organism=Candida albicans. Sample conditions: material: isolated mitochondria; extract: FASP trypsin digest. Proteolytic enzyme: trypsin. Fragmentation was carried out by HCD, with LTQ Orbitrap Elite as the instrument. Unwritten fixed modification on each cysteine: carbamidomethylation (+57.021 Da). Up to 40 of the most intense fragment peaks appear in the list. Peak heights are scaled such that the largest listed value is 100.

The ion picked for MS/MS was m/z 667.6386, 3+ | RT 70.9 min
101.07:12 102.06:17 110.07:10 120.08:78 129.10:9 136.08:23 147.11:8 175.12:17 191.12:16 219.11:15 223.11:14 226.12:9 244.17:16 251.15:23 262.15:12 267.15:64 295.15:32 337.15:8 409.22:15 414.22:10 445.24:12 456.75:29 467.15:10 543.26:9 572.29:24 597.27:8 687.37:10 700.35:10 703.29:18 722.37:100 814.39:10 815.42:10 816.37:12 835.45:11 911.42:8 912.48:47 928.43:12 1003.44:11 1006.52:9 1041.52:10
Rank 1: LHYECLEQNNQYFSR (99%)
Modifications: only the fixed ones
Chemical formula: C87H125N25O28S
Error: +4.6 ppm
Explained intensity: 40%
Protein: NADH-ubiquinone oxidoreductase (CAALFM_CR02620CA, Q5A222)
Position in protein: 99-113
Taxon: Candida albicans
Stretches of unproven order: L1-H2, E7-Q8
Ions assigned: 175.12: y1, 262.15: y2, 409.22: y3, 572.29: y4, 700.35: y5, 814.39: y6, 928.43: y7, 251.15: b2, 414.22: b3, 543.26: b4, 703.29: b5, 816.37: b6, 101.07: imm. Q, 102.06: imm. E, 110.07: imm. H, 120.08: imm. F, 136.08: imm. Y